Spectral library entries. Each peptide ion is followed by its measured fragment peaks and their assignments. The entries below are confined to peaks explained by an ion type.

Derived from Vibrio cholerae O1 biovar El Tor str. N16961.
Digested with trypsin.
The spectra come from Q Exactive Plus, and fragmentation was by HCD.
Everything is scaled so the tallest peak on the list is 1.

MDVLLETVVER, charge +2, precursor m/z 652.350
[
845.466,1.000 (y7)
732.382,0.767 (y6)
247.073,0.722 (b2)
346.140,0.647 (b3)
958.548,0.565 (y8)
603.341,0.399 (y5)
175.117,0.171 (y1)
1057.617,0.137 (y9)
459.223,0.132 (b4)
104.052,0.128 (immonium M)
328.183,0.126 (int DVL)
1172.644,0.118 (y10)
502.292,0.096 (y4)
219.078,0.096 (a2)
403.228,0.096 (y3)
431.230,0.092 (a4)
213.158,0.084 (int VL)
714.369,0.081 (y6-H2O)
185.163,0.077 (int VL-CO)
318.146,0.076 (a3)
304.161,0.061 (y2)
215.101,0.053 (int DV)
827.448,0.047 (y7-H2O)
]
Probability: 99%

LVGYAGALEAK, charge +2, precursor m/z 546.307
[
879.456,1.000 (y9)
185.164,0.995 (a2)
129.102,0.544 (y1-H2O)
136.075,0.538 (immonium Y)
659.372,0.338 (y7)
588.333,0.253 (y6)
213.159,0.231 (b2)
218.150,0.156 (y2)
147.112,0.134 (y1)
270.181,0.120 (b3)
130.086,0.119 (y1-NH3)
978.520,0.075 (y10)
320.160,0.068 (int VGY)
243.132,0.061 (int LE)
193.096,0.058 (int GY-CO)
329.182,0.057 (y3-H2O)
433.245,0.057 (b4)
822.430,0.052 (y8)
102.055,0.050 (immonium E)
157.097,0.047 (int VG)
221.092,0.045 (int GY)
]
Probability: 99%

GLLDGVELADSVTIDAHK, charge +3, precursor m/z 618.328
[
143.117,1.000 (a2)
1056.526,0.562 (y10)
684.362,0.485 (b7)
985.488,0.459 (y9)
171.111,0.410 (b2)
1169.607,0.267 (b12)
129.101,0.243 (y1-H2O)
286.138,0.241 (int LDG)
470.228,0.234 (y4)
229.117,0.232 (int LD)
870.457,0.222 (y8)
272.122,0.178 (int DGV)
1298.663,0.170 (y12)
215.137,0.156 (int TI)
355.206,0.150 (y3)
583.317,0.149 (y5)
401.163,0.138 (int DGVE)
284.168,0.129 (y2)
110.071,0.122 (immonium H)
783.427,0.118 (y7)
157.096,0.115 (int GV)
243.132,0.105 (int EL)
201.122,0.099 (int VT)
102.055,0.098 (immonium E)
147.112,0.096 (y1)
399.220,0.091 (b4)
284.195,0.091 (b3)
1038.496,0.076 (y10-H2O)
187.143,0.074 (int TI-CO)
197.127,0.074 (int TI-H2O)
130.085,0.071 (y1-NH3)
]
Probability: 99%

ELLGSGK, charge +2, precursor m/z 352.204
[
348.188,1.000 (y4)
461.272,0.300 (y5)
215.140,0.231 (a2)
147.113,0.161 (y1)
]
Probability: 95%